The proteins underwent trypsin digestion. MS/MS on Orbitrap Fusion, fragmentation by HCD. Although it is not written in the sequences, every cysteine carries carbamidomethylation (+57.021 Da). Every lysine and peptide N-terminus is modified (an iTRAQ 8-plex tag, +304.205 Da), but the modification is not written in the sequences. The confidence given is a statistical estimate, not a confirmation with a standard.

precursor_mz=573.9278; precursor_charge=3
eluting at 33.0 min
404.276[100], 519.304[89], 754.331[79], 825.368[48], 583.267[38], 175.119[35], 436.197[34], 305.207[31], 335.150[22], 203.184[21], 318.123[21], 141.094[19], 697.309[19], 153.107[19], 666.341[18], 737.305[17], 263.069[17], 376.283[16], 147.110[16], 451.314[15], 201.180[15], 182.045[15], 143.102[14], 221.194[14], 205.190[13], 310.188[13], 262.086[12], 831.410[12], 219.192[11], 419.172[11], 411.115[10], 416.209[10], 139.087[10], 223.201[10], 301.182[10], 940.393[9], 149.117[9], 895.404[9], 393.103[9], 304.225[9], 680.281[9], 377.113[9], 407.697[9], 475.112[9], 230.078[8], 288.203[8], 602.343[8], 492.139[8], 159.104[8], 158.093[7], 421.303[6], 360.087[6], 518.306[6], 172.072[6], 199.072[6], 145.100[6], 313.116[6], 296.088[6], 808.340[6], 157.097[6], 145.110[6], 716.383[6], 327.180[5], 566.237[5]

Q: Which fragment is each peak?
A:
y1	175.12
y2	335.15
y3	436.20
y4	583.27
y5	697.31
y6	754.33
y7	825.37
y8	940.39
b1	404.28
b2	519.30
b3	666.34
b5	895.40
y1-NH3	158.09
y2-NH3	318.12
y3-NH3	419.17
y4-NH3	566.24
y5-NH3	680.28
y6-NH3	737.31
y7-NH3	808.34
b3-CH4SO	602.34
b4-CH4SO	716.38
b5-CH4SO	831.41
a1	376.28
int. GN	172.07
int. ND	230.08
int. M[+15.9949]N	262.09
int. DM[+15.9949]	263.07
int. DM[+15.9949]N	377.11
int. DM[+15.9949]ND	492.14

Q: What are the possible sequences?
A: VDM[+15.9949]NDAGNFTCR
Est. probability: 99%
Next best: none found

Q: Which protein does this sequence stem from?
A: Ig-like domain-containing protein (A0A5G2QM05), residues 134 to 145; the same sequence is also encoded elsewhere (other genes: 3).

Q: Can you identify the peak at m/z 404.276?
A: Peak m/z 404.276 -> b1: the first residue (V), charge 1+.

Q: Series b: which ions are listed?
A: b1, b2, b3 and b5.